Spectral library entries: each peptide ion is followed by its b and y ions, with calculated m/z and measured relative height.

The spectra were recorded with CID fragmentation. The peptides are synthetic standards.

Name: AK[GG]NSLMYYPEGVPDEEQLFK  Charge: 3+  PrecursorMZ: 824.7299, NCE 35
ion at 294.181, 2 [y2+]
ion at 314.182, 2 [b2+]
ion at 503.248, 60 [y8++]
ion at 515.257, 1 [b4+]
ion at 535.324, 5 [y4+]
ion at 543.258, 4 [b8++]
ion at 552.782, 2 [y9++]
ion at 581.293, 1 [y10++]
ion at 591.784, 3 [b9++]
ion at 628.341, 11 [b5+]
ion at 645.814, 1 [y11++]
ion at 656.306, 3 [b10++]
ion at 664.366, 2 [y5+]
ion at 684.816, 4 [b11++]
ion at 694.341, 49 [y12++]
ion at 734.350, 63 [b12++]
ion at 759.382, 9 [b6+]
ion at 775.872, 26 [y13++]
ion at 782.877, 2 [b13++]
ion at 793.409, 8 [y6+]
ion at 840.390, 5 [b14++]
ion at 857.404, 2 [y14++]
ion at 904.912, 3 [b15++]
ion at 908.436, 5 [y7+]
ion at 922.445, 22 [b7+]
ion at 1005.489, 100 [y8+]
ion at 1022.982, 2 [y17++]
ion at 1033.462, 1 [b17++]
ion at 1085.508, 29 [b8+]
ion at 1090.004, 3 [b18++]
ion at 1104.557, 3 [y9+]
ion at 1161.579, 4 [y10+]
ion at 1163.538, 4 [b19++]
ion at 1182.561, 3 [b9+]
ion at 1290.621, 1 [y11+]
ion at 1311.604, 2 [b10+]
ion at 1368.625, 1 [b11+]
ion at 1387.674, 8 [y12+]
ion at 1467.694, 12 [b12+]

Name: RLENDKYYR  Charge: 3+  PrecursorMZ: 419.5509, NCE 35
ion at 135.600, 7 [b2++]
ion at 175.119, 5 [y1+]
ion at 251.126, 5 [y3++]
ion at 270.192, 11 [b2+]
ion at 315.174, 19 [y4++]
ion at 338.182, 33 [y2+]
ion at 372.687, 7 [y5++]
ion at 378.704, 3 [b6++]
ion at 399.235, 27 [b3+]
ion at 429.709, 9 [y6++]
ion at 460.235, 7 [b7++]
ion at 494.230, 2 [y7++]
ion at 501.246, 100 [y3+]
ion at 513.278, 17 [b4+]
ion at 541.767, 3 [b8++]
ion at 550.772, 7 [y8++]
ion at 628.305, 39 [b5+]
ion at 629.341, 19 [y4+]
ion at 744.367, 1 [y5+]
ion at 756.400, 5 [b6+]

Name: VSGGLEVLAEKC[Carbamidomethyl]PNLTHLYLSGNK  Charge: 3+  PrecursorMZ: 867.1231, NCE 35
ion at 301.151, 2 [b4+]
ion at 318.177, 2 [y3+]
ion at 341.182, 3 [y6++]
ion at 397.724, 3 [y7++]
ion at 405.209, 11 [y4+]
ion at 414.235, 5 [b5+]
ion at 466.253, 8 [y8++]
ion at 516.777, 5 [y9++]
ion at 518.293, 10 [y5+]
ion at 542.306, 4 [b11++]
ion at 543.277, 14 [b6+]
ion at 573.319, 11 [y10++]
ion at 622.321, 6 [b12++]
ion at 630.341, 5 [y11++]
ion at 642.346, 17 [b7+]
ion at 670.848, 9 [b13++]
ion at 678.867, 13 [y12++]
ion at 681.357, 20 [y6+]
ion at 727.869, 14 [b14++]
ion at 755.430, 18 [b8+]
ion at 758.882, 20 [y13++]
ion at 784.411, 17 [b15++]
ion at 794.441, 30 [y7+]
ion at 822.930, 20 [y14++]
ion at 826.467, 19 [b9+]
ion at 834.935, 35 [b16++]
ion at 887.451, 26 [y15++]
ion at 903.464, 10 [b17++]
ion at 922.970, 86 [y16++]
ion at 931.500, 23 [y8+]
ion at 955.509, 14 [b10+]
ion at 960.006, 9 [b18++]
ion at 979.512, 100 [y17++]
ion at 1029.046, 21 [y18++]
ion at 1032.547, 29 [y9+]
ion at 1041.538, 9 [b19++]
ion at 1083.604, 8 [b11+]
ion at 1093.567, 70 [y19++]
ion at 1098.080, 7 [b20++]
ion at 1141.596, 7 [b21++]
ion at 1145.631, 9 [y10+]
ion at 1150.109, 7 [y20++]
ion at 1170.107, 8 [b22++]
ion at 1178.620, 41 [y21++]
ion at 1207.131, 20 [y22++]
ion at 1227.128, 5 [b23++]
ion at 1243.635, 10 [b12+]
ion at 1250.647, 18 [y23++]
ion at 1259.674, 7 [y11+]
ion at 1340.688, 2 [b13+]
ion at 1356.727, 12 [y12+]
ion at 1454.731, 2 [b14+]
ion at 1516.758, 3 [y13+]
ion at 1567.815, 2 [b15+]
ion at 1668.863, 1 [b16+]

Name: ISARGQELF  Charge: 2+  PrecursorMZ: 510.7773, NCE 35
ion at 166.086, 15 [y1+]
ion at 201.123, 4 [b2+]
ion at 243.145, 2 [b5++]
ion at 279.170, 14 [y2+]
ion at 307.174, 1 [b6++]
ion at 371.696, 39 [b7++]
ion at 408.213, 2 [y3+]
ion at 410.719, 5 [y7++]
ion at 428.262, 100 [b4+]
ion at 454.235, 1 [y8++]
ion at 485.283, 2 [b5+]
ion at 593.293, 1 [y5+]
ion at 613.342, 13 [b6+]
ion at 742.384, 80 [b7+]
ion at 749.394, 2 [y6+]
ion at 820.431, 10 [y7+]
ion at 855.468, 53 [b8+]
ion at 907.463, 6 [y8+]

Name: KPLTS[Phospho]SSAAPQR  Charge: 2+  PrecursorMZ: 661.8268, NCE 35
ion at 226.155, 44 [b2+]
ion at 303.178, 2 [y2+]
ion at 339.239, 6 [b3+]
ion at 391.178, 1 [b7++]
ion at 400.230, 66 [y3+]
ion at 440.287, 8 [b4+]
ion at 471.267, 31 [y4+]
ion at 492.711, 3 [y9++]
ion at 510.742, 4 [b10++]
ion at 542.305, 15 [y5+]
ion at 549.253, 10 [y10++]
ion at 597.779, 44 [y11++]
ion at 607.285, 10 [b5+]
ion at 629.337, 26 [y6+]
ion at 694.317, 3 [b6+]
ion at 716.369, 29 [y7+]
ion at 781.349, 5 [b7+]
ion at 852.386, 10 [b8+]
ion at 883.367, 8 [y8+]
ion at 923.423, 37 [b9+]
ion at 984.415, 17 [y9+]
ion at 1097.499, 100 [y10+]
ion at 1148.535, 2 [b11+]
ion at 1194.551, 5 [y11+]

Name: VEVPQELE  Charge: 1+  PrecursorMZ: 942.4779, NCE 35
ion at 553.298, 2 [b5+]
ion at 615.298, 100 [y5+]
ion at 682.341, 14 [b6+]
ion at 714.367, 16 [y6+]
ion at 795.425, 41 [b7+]

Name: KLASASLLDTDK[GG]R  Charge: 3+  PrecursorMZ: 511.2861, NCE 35
ion at 175.119, 6 [y1+]
ion at 200.631, 2 [b4++]
ion at 209.132, 9 [y2++]
ion at 242.186, 3 [b2+]
ion at 266.646, 2 [y3++]
ion at 279.666, 2 [b6++]
ion at 313.223, 6 [b3+]
ion at 317.169, 24 [y4++]
ion at 336.208, 3 [b7++]
ion at 374.683, 25 [y5++]
ion at 392.750, 19 [b8++]
ion at 400.255, 5 [b4+]
ion at 417.257, 25 [y2+]
ion at 431.225, 29 [y6++]
ion at 450.263, 10 [b9++]
ion at 471.293, 9 [b5+]
ion at 487.767, 14 [y7++]
ion at 500.787, 23 [b10++]
ion at 531.283, 3 [y8++]
ion at 532.284, 35 [y3+]
ion at 558.325, 26 [b6+]
ion at 566.801, 2 [y9++]
ion at 610.318, 9 [y10++]
ion at 633.331, 48 [y4+]
ion at 645.836, 15 [y11++]
ion at 671.409, 100 [b7+]
ion at 679.370, 6 [b12++]
ion at 702.378, 46 [y12++]
ion at 748.358, 90 [y5+]
ion at 784.493, 20 [b8+]
ion at 861.442, 9 [y6+]
ion at 899.520, 10 [b9+]
ion at 1115.594, 6 [b11+]

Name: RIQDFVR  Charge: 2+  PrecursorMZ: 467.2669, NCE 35
ion at 175.119, 16 [y1+]
ion at 257.143, 2 [b4++]
ion at 270.192, 1 [b2+]
ion at 274.187, 1 [y2+]
ion at 389.216, 1 [y6++]
ion at 398.251, 3 [b3+]
ion at 421.256, 100 [y3+]
ion at 513.278, 92 [b4+]
ion at 536.283, 3 [y4+]
ion at 660.346, 13 [b5+]
ion at 664.341, 5 [y5+]
ion at 759.415, 22 [b6+]
ion at 777.425, 9 [y6+]